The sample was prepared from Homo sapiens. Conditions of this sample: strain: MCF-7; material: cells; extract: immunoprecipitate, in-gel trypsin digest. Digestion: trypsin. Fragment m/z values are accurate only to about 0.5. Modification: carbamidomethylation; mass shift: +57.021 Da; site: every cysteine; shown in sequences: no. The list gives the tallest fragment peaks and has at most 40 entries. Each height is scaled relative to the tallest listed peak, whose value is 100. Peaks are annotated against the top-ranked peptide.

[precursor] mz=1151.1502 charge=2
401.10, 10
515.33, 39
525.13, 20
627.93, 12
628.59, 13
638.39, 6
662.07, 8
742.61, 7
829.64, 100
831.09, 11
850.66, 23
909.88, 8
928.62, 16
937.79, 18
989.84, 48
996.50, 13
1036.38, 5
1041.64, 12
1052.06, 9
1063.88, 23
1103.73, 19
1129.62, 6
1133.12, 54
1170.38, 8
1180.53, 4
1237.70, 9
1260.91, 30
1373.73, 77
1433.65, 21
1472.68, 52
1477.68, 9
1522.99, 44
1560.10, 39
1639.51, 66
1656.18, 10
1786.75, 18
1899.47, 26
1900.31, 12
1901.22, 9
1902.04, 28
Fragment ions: y3 +PER 401.10, y4 +N 515.33, y5 +L 628.59, y6 +N 742.61, y8 +VS 928.62, y9 +L 1041.64, y20++ 989.84, b14 1260.91, b15 +L 1373.73, b16 +V 1472.68, b17 +S 1560.10, y12-H2O++ 662.07, b13-H2O 1129.62, b18-H2O 1656.18, y7 or b10-H2O 829.64
Suggested sequence: (+26)-IAIPGLAGAGNSVLLVSNLNPER
ID confidence: 40%
Measured neutral mass: 2300.286 Da